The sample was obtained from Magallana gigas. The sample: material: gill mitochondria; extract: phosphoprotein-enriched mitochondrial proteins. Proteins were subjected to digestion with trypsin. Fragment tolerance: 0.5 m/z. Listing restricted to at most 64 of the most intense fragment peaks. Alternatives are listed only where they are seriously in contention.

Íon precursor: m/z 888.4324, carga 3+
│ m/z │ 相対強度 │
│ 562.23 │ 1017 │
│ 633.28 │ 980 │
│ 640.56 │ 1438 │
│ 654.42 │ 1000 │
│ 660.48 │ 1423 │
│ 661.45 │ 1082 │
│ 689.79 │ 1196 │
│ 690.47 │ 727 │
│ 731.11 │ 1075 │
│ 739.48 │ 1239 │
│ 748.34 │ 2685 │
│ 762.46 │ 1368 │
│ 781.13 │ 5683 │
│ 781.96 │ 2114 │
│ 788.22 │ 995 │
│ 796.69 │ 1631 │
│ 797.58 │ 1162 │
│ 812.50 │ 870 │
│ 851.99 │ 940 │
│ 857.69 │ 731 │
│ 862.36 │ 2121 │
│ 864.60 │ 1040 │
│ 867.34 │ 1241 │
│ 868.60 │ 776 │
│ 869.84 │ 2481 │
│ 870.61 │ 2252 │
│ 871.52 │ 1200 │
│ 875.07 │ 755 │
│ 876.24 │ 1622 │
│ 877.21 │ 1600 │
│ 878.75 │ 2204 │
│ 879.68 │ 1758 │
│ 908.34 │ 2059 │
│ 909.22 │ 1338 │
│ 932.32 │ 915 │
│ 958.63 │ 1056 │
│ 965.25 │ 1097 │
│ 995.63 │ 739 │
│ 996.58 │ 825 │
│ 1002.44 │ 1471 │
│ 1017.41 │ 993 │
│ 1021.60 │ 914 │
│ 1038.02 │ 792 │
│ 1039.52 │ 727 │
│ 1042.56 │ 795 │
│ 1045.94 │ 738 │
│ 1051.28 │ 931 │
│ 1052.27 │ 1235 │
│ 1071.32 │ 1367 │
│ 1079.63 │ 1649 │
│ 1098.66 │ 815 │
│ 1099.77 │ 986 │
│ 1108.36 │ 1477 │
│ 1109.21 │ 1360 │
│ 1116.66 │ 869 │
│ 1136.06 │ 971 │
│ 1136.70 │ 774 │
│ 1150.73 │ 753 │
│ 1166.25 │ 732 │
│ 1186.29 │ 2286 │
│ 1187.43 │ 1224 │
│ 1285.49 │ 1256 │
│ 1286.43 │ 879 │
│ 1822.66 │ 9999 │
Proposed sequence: LVHVPEIITNYVVDYC[+57.0215]GENSGER, 0.99
Mods: carbamidomethylation on C16; Molecular formula: C116H179N31O39S; Theoretical neutral mass: 2662.2697 Da; Mass error: +2.1 ppm; Intensity explained: 30%; Bond coverage: 9 of 22; Observed mass: 2662.275 Da; Stretches of unproven order: L1-T9, G17-E18, N19-R23
Matched peaks:
mz,ion
562.23,y5
640.56,b11^2
689.79,b12^2
739.48,b13^2
748.34,y7
788.22,b7 or b14-H2O^2
878.75,b15^2
908.34,y8
909.22,y8 isotope
958.63,b16^2
1002.44,b9
1042.56,b18-H2O^2
1071.32,y9
1098.66,b10-H2O
1108.36,b19^2 or y19^2
1116.66,b10
1186.29,y10
1187.43,y10 isotope
1285.49,y11
1286.43,y11 isotope